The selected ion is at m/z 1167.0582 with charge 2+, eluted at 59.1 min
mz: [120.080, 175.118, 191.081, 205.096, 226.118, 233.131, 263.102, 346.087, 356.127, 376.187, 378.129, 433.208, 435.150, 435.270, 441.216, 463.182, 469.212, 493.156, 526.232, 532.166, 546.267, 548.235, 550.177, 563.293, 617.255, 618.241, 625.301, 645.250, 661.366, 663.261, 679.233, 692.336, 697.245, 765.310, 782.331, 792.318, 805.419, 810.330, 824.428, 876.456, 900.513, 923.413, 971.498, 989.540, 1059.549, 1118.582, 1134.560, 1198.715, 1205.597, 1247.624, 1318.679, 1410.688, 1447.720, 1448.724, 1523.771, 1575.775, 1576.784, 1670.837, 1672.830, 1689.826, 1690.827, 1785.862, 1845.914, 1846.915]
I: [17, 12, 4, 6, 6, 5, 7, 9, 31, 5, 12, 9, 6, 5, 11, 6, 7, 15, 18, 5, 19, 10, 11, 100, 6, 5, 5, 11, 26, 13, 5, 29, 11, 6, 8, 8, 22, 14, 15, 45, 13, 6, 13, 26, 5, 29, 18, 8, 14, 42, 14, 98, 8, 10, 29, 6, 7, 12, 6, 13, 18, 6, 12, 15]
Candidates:
- IGFDDDFIYEEIALEPQYR (90%)
Modified residues: none; Observed mass: 2332.102 Da; Residues the ladder does not order: I1-D4, P16-Y18
Fragment annotation:
- y4, 563.29
- y11, 1410.69
- y7, 876.46
- y10, 1247.62
- y9, 1118.58
- y12, 1523.77
- y5, 692.34
- y8, 989.54
- y6, 805.42
- y4-NH3, 546.27
- imm(F), 120.08
- internal-FDDD, 493.16
- b7, 810.33
- b6, 663.26
- y13, 1670.84
- internal-FDD, 378.13
- y1, 175.12
- b6-H2O, 645.25
- b5, 548.24
- internal-DDD, 346.09
- b4, 433.21
- b7-H2O, 792.32
- a7, 782.33
- internal-FD, 263.10
- y14, 1785.86
- b8, 923.41
- internal-PQ, 226.12
- internal-GFDD, 435.15
- internal-GF, 205.10
- internal-DFI, 376.19
Further peaks fit a co-eluting peptide: EPM[Oxidation]IGVNQELAYFYPELFR, charge 2, m/z 1166.56; its peaks: y3 435.27, y5 661.37, y6 824.43, y7 971.50, y8 1134.56, y9 1205.60, y10 1318.68, y11 1447.72, y12 1575.78, y13 1689.83, y15 1845.91

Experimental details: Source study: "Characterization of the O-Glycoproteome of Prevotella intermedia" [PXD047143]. Sample organism: Prevotella intermedia ATCC 25611 = DSM 20706. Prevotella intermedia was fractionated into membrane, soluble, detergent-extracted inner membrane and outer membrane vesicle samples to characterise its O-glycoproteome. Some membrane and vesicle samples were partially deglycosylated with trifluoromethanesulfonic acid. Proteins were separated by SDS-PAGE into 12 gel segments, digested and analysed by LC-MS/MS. Sample details: strain: ATCC 25611. The digesting enzyme was trypsin. The mass spectrometer used for acquisition was Orbitrap Fusion Lumos.